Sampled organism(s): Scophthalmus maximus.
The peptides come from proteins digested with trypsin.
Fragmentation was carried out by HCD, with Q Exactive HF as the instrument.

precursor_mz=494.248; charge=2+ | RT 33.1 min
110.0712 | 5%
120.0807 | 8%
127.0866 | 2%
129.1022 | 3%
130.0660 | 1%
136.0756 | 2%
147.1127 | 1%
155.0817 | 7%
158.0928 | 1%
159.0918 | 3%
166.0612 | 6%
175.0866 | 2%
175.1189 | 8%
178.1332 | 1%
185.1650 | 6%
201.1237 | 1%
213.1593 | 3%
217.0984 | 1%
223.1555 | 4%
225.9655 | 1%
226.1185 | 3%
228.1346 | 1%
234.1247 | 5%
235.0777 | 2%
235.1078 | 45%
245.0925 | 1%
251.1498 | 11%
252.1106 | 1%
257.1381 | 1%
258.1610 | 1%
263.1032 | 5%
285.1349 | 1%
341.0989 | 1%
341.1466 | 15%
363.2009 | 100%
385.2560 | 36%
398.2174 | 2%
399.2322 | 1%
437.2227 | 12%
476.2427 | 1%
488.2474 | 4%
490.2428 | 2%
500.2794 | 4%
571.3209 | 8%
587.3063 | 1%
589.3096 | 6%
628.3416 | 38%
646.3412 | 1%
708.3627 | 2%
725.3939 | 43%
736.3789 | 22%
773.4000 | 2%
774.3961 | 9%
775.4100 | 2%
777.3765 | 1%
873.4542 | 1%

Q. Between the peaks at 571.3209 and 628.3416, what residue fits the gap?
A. The residue mass of glycine (G) is 57.0215, which matches the gap of 57.0207.

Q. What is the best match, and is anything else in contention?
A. DFPGADPLR 0.99

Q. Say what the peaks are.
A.
120.0807 F immonium
127.0866 PG-CO internal
155.0817 PG internal
158.0928 y1-NH3
175.1189 y1
226.1185 PGA internal
235.1078 a2
245.0925 b2-H2O
263.1032 b2
341.1466 PGAD internal
363.2009 y7²⁺
385.2560 y3
500.2794 y4
571.3209 y5
628.3416 y6
708.3627 y7-NH3
725.3939 y7

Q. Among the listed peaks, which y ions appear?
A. y1, y3, y4, y5, y6 and y7.

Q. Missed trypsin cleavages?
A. None.